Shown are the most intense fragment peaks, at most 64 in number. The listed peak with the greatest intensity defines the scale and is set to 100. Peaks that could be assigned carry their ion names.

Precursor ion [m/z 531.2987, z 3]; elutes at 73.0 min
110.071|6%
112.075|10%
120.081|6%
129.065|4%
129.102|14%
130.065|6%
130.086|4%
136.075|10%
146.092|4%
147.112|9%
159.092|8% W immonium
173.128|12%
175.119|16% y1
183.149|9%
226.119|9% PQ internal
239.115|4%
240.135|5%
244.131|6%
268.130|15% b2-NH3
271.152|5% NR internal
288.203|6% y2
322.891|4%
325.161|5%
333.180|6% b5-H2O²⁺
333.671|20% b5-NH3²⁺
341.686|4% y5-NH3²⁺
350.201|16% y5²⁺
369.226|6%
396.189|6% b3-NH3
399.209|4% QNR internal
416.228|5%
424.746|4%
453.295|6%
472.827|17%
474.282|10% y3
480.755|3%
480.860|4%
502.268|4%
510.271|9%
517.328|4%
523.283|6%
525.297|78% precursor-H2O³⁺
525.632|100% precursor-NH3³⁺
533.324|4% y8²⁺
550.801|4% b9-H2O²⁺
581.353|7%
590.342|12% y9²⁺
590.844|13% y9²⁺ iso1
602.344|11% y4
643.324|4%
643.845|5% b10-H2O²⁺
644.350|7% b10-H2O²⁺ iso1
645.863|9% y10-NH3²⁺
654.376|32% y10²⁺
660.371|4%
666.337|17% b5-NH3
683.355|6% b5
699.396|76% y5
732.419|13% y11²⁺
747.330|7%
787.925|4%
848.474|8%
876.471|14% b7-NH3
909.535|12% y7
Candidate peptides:
  QK(+27.99)QNRPIPQWIR (confidence 50%)
  (+27.99)-QKQNRPIPQWIR (confidence 40%)

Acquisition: Sample from Homo sapiens. The sample: material: immortalized podocytes, streptavidin pulldown; treatment: BioID bait Rac1; genotype: nucleotide-free mutant. Proteolytic enzyme: trypsin. The data come from Orbitrap Fusion.